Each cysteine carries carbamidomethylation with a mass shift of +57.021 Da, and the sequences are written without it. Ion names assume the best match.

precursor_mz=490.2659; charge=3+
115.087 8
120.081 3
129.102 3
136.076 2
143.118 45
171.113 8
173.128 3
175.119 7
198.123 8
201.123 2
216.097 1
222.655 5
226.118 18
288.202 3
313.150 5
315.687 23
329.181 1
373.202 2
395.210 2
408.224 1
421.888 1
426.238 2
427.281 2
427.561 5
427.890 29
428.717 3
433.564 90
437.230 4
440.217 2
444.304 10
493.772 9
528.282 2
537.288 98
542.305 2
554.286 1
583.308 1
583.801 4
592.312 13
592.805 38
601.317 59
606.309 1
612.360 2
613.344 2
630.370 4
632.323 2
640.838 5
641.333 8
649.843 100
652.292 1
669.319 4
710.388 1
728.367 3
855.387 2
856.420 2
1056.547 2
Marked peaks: a2 = 143.12; b2 = 171.11; SL-CO internal = 173.13; y1 = 175.12; PQ-CO internal = 198.12; SL internal = 201.12; QS internal = 216.10; y3²⁺ = 222.66; PQ internal = 226.12; y2 = 288.20; PQS internal = 313.15; y5²⁺ = 315.69; QSL internal = 329.18; y6²⁺ = 373.20; LPQS internal = 426.24; y3-NH3 = 427.28; y7-NH3²⁺ = 428.72; y11³⁺ = 433.56; y7²⁺ = 437.23; y3 = 444.30; y8²⁺ = 493.77; y9-H2O²⁺ = 528.28; y9²⁺ = 537.29; y4-NH3 = 542.31; y10-H2O²⁺ = 592.31; y10-NH3²⁺ = 592.81; y10²⁺ = 601.32; y5-H2O = 612.36; y5-NH3 = 613.34; y5 = 630.37; y11-H2O²⁺ = 640.84; y11-NH3²⁺ = 641.33; y11²⁺ = 649.84; PQSLQD internal = 669.32; y6-NH3 = 728.37; y7-NH3 = 856.42; y9-NH3 = 1056.55
What it could be:
#1 GLPQSLQDADRLR (0.99)
Matched intensity: 89%; Neutral mass: 1467.776 Da; Stretches of unproven order: G1-L2, A9-D10

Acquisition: Sample conditions: run type: standard. Frag. method: HCD. No biological sample was used; the peptides were synthesised.